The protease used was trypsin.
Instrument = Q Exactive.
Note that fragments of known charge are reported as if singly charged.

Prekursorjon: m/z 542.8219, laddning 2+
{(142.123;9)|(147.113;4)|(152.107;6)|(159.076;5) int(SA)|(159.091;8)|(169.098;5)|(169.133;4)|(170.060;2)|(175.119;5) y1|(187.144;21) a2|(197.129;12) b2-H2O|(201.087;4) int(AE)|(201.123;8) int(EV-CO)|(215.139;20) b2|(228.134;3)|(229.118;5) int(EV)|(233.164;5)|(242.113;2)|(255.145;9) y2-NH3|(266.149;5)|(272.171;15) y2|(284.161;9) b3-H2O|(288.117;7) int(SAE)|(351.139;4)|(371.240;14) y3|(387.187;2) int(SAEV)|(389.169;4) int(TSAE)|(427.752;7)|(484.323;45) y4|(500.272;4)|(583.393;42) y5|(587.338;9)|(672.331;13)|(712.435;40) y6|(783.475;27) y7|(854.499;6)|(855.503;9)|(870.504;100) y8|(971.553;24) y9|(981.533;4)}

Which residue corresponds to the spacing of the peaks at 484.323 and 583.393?
The gap equals 99.070 and corresponds to valine (V), which has a residue mass of 99.068.

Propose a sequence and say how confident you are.
LTSAEVIVPR
Assignment confidence: 0.99

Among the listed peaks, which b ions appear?
b2.